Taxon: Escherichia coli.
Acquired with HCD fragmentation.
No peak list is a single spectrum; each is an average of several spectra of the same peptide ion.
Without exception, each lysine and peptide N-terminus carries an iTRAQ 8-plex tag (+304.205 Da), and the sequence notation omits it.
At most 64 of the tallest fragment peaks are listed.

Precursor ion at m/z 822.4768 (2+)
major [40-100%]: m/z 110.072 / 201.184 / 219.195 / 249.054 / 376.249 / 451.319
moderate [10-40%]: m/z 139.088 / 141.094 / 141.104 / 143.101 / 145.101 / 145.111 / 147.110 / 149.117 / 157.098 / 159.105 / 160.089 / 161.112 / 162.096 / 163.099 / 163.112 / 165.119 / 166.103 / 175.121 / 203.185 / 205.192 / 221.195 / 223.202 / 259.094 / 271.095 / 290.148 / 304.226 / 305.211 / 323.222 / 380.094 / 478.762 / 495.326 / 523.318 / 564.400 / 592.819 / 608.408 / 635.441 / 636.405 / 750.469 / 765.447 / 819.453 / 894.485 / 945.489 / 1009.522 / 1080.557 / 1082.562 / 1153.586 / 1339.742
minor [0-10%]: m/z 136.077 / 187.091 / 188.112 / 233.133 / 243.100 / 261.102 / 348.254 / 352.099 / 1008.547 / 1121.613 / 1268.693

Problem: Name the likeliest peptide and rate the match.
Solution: AFIEEN(+0.98)ALK
Reliability: 0.99
Other contenders: n/a

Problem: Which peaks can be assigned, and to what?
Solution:
451.319  y_1
564.400  y_2
635.441  y_3
750.469  y_4
1008.547  y_6
1121.613  y_7
1268.693  y_8
376.249  b_1
523.318  b_2
636.405  b_3
765.447  b_4
894.485  b_5
1009.522  b_6
1080.557  b_7
348.254  a_1
495.326  a_2
608.408  a_3
305.211  intact tag